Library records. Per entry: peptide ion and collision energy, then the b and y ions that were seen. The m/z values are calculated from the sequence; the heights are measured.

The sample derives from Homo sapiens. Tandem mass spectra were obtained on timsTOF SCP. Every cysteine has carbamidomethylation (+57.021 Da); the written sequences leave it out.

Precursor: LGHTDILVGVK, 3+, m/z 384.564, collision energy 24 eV
mz:303.203 ab:80.3 y3
mz:308.172 ab:51.7 b3
mz:319.169 ab:75.4 b6^2
mz:402.271 ab:92.6 y4
mz:409.219 ab:76.2 b4
mz:515.355 ab:71.3 y5
mz:519.801 ab:99.2 y10^2
mz:524.246 ab:100.0 b5
mz:628.439 ab:97.6 y6
mz:637.330 ab:61.5 b6
mz:750.414 ab:93.5 b7
mz:844.514 ab:64.7 y8

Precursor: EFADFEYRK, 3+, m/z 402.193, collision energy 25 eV
mz:277.118 ab:34.9 b2
mz:298.164 ab:83.3 y4^2
mz:429.211 ab:81.0 y6^2
mz:464.730 ab:100.0 y7^2
mz:466.277 ab:90.5 y3
mz:538.264 ab:82.5 y8^2
mz:595.320 ab:91.3 y4
mz:742.388 ab:58.7 y5
mz:857.415 ab:62.7 y6
mz:928.452 ab:76.2 y7

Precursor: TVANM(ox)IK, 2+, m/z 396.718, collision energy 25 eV
mz:260.197 ab:49.3 y2
mz:407.232 ab:37.4 y3
mz:521.275 ab:47.8 y4
mz:592.312 ab:100.0 y5
mz:691.381 ab:33.0 y6